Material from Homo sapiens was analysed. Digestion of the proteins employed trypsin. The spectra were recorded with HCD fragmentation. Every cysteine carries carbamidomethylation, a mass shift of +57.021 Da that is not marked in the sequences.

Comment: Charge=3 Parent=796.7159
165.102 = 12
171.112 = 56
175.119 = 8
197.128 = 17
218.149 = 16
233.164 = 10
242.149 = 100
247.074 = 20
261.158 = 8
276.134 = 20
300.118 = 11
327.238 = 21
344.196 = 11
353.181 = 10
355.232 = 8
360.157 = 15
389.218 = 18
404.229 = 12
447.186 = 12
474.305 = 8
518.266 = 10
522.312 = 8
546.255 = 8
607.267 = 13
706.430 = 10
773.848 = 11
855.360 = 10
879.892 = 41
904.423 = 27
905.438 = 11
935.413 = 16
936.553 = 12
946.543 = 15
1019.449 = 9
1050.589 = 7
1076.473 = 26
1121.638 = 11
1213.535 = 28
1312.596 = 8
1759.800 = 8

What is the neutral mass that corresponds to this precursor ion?
First m/z − 1.00728, then × 3: 2387.126 Da.

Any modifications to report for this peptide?
Yes - deamidation on N14.

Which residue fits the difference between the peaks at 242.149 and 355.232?
A gap of 113.083 fits leucine or isoleucine (L/I), residue mass 113.084.

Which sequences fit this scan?
LGALFQPDSFVHGN[Deamidated]SGAGNNWAK (0.98)

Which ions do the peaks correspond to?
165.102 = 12 ?
171.112 = 56 b2
175.119 = 8 ?
197.128 = 17 ?
218.149 = 16 y2
233.164 = 10 internal-LF-CO
242.149 = 100 b3
247.074 = 20 ?
261.158 = 8 internal-LF
276.134 = 20 internal-FQ
300.118 = 11 internal-PDS
327.238 = 21 a4
344.196 = 11 ?
353.181 = 10 ?
355.232 = 8 b4
360.157 = 15 ?
389.218 = 18 internal-LFQ
404.229 = 12 y3
447.186 = 12 internal-PDSF
474.305 = 8 ?
518.266 = 10 y4
522.312 = 8 ?
546.255 = 8 internal-PDSFV
607.267 = 13 y12²⁺
706.430 = 10 ?
773.848 = 11 y15²⁺
855.360 = 10 ?
879.892 = 41 y17²⁺
904.423 = 27 y9
905.438 = 11 ?
935.413 = 16 y18-NH3²⁺
936.553 = 12 ?
946.543 = 15 ?
1019.449 = 9 y10
1050.589 = 7 ?
1076.473 = 26 y11
1121.638 = 11 ?
1213.535 = 28 y12
1312.596 = 8 y13
1759.800 = 8 ?

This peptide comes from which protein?
Tubulin beta-1 chain (TUBB1, Q9H4B7), residues 81 to 103.

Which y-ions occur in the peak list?
y2, y3, y4, y9, y10, y11, y12, y13, y15 and y17.

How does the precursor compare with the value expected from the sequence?
A theoretical m/z of 796.7171 puts the error at -1.5 ppm.

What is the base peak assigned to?
Ion: b3. m/z: 242.149. Corresponds to the first 3 residues (LGA), charge 1+.